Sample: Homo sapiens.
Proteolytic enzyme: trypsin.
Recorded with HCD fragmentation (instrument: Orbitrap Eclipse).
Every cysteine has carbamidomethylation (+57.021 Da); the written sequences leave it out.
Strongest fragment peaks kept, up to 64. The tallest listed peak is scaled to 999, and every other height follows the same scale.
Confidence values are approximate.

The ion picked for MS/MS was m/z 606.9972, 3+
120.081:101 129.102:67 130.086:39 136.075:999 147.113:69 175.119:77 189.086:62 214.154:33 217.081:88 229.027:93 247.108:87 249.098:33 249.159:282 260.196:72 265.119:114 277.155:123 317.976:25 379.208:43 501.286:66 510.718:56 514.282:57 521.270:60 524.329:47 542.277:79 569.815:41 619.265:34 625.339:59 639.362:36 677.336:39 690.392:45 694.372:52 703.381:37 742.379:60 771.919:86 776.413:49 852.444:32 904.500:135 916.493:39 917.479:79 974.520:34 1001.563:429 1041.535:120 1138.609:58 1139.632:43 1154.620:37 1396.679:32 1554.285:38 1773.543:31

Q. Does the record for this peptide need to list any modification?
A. No, there is none to report.

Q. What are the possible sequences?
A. {"LYYLQHPPISFAELK": 0.99}

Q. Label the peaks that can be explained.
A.
immonium Y 136.08
y9 1001.56
a2 249.16
b2 277.16
immonium F 120.08
y13++ 771.92
y2 260.20
y1 147.11
y1-H2O 129.10
y9++ 501.29
y6 694.37
y12++ 690.39
internal-LQH 379.21
y10++ 569.82
y1-NH3 130.09

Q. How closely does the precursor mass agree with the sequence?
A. -1.0 ppm, based on a calculated m/z of 606.9978.

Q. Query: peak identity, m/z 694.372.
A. The ion y6 gives the peak at m/z 694.372; it corresponds to the last 6 residues (SFAELK), charge 1+.